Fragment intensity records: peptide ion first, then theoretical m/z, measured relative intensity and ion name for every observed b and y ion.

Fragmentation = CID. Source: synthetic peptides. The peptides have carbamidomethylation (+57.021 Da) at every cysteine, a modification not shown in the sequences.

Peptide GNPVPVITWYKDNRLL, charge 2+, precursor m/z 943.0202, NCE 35
368.193	7	b4
515.330	18	y4
564.314	1	b6
630.357	6	y5
661.367	3	y10 2+
677.398	3	b7
758.452	6	y6
759.427	83	y12 2+
778.446	3	b8
808.962	2	y13 2+
820.931	6	b14 2+
857.488	52	y14 2+
877.473	6	b15 2+
914.509	5	y15 2+
921.515	11	y7
964.525	1	b9
1107.595	11	y8
1127.588	2	b10
1208.642	21	y9
1255.683	1	b11
1321.726	9	y10
1370.710	13	b12
1420.795	2	y11
1517.848	100	y12
1616.916	2	y13

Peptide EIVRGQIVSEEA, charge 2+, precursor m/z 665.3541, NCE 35
219.098	7	y2
243.134	2	b2
342.202	1	b3
348.140	5	y3
398.737	2	b7 2+
435.172	28	y4
448.272	3	b8 2+
491.788	2	b9 2+
498.303	9	b4
534.241	24	y5
544.291	3	y10 2+
555.325	2	b5
556.309	13	b10 2+
600.833	1	y11 2+
620.830	90	b11 2+
647.325	29	y6
683.383	13	b6
796.468	37	b7
832.405	5	y8
895.536	100	b8
982.568	15	b9
988.506	5	y9
1087.574	4	y10
1111.611	24	b10

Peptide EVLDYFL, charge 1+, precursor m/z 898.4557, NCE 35
279.170	4	y2
442.234	2	y3
457.229	8	b4
557.261	4	y4
620.293	45	b5
670.345	11	y5
767.361	100	b6

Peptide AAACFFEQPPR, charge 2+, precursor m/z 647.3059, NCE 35
214.119	1	b3
272.172	3	y2
369.224	100	y3
374.149	4	b4
497.283	21	y4
521.218	9	b5
540.750	20	y8 2+
576.269	26	y9 2+
611.787	1	y10 2+
626.326	19	y5
668.286	10	b6
773.394	26	y6
797.329	14	b7
920.462	25	y7
925.387	88	b8
1022.440	4	b9
1080.493	5	y8
1151.530	2	y9

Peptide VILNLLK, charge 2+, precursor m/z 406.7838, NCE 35
147.113	2	y1
213.160	33	b2
260.197	2	y2
326.244	2	b3
357.250	1	y6 2+
487.324	6	y4
553.371	2	b5
600.408	100	y5
666.455	3	b6
713.492	6	y6

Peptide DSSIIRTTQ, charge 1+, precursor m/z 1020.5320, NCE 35
672.367	5	b6
731.441	2	y6
773.415	2	b7
818.473	3	y7
874.463	6	b8
905.505	100	y8

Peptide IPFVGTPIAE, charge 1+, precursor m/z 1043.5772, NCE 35
429.234	66	y4
457.281	12	b4
514.302	16	b5
530.282	11	y5
587.304	35	y6
615.350	80	b6
686.372	27	y7
712.403	15	b7
825.487	99	b8
833.440	25	y8
896.524	100	b9
930.493	84	y9

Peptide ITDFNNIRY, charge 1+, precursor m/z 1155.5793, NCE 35
451.266	1	y3
565.309	1	y4
679.352	2	y5
705.320	2	b6
818.404	2	b7
826.421	100	y6
941.448	5	y7
974.505	12	b8

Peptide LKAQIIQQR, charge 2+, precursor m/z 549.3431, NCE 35
175.119	2	y1
242.186	13	b2
303.178	4	y2
313.223	8	b3
431.236	16	y3
441.282	5	b4
492.801	33	y8 2+
544.320	12	y4
554.366	2	b5
657.404	26	y5
667.450	8	b6
785.463	29	y6
795.509	3	b7
856.500	100	y7
923.567	2	b8